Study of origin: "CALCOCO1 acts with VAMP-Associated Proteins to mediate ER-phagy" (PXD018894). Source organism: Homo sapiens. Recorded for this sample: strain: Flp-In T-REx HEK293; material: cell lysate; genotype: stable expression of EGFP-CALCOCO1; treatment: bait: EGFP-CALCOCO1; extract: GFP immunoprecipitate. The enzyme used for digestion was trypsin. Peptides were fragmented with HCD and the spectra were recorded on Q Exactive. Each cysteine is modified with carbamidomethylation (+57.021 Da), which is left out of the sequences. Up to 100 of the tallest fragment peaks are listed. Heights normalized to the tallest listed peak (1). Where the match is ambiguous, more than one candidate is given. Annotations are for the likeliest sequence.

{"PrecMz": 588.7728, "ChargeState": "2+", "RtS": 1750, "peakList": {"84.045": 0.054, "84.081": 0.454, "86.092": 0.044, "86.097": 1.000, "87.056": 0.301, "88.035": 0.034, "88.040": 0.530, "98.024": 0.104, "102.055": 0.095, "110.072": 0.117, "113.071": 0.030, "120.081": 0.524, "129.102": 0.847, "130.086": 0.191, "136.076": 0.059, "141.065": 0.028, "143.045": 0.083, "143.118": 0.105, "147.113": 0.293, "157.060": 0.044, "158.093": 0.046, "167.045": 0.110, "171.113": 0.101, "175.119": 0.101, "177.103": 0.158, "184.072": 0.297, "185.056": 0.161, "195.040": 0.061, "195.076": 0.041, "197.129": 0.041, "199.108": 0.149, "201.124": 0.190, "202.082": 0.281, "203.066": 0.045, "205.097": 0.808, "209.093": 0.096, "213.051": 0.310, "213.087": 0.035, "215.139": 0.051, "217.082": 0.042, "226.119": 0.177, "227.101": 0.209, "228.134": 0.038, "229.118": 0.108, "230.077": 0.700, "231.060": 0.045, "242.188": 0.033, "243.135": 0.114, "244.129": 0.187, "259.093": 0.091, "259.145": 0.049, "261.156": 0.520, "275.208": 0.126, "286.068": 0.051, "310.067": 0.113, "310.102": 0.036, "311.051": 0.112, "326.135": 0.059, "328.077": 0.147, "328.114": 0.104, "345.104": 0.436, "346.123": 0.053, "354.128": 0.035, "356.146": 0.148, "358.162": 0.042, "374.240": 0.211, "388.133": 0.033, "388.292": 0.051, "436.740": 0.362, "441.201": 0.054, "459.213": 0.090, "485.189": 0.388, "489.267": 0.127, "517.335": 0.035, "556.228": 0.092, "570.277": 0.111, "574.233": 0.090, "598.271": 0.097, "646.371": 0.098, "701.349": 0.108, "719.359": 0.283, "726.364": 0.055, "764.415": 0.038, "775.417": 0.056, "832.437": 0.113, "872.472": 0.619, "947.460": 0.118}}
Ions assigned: 147.11 -> y1, 261.16 -> y2, 374.24 -> y3, 489.27 -> y4, 719.36 -> y6, 832.44 -> y7, 947.46 -> y8, 230.08 -> b2, 345.10 -> b3, 129.10 -> y1-H2O, 130.09 -> y1-NH3, 244.13 -> y2-NH3, 701.35 -> y6-H2O, 213.05 -> b2-NH3, 328.08 -> b3-NH3, 87.06 -> a1, 202.08 -> a2, 328.11 -> internal ETD-H2O, 346.12 -> internal ETD, 358.16 -> internal DIE, 84.05 -> immonium E-H2O, 84.08 -> immonium K-NH3, 86.10 -> immonium L/I, 88.04 -> immonium D, 102.06 -> immonium E
ID: NDDIETDINK
Posterior probability: 99%
Modified residues: none
Calculated monoisotopic mass: 1175.5306 Da
Error: +0.4 ppm
Share of listed intensity explained: 50%
Backbone bonds with an ion: 7 of 9
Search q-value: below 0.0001
Protein match: Cytosolic carboxypeptidase 1 (AGTPBP1, Q9UPW5)
Observed mass: 1175.531 Da
Order not fixed by the main ion series: N1-D2, E5-T6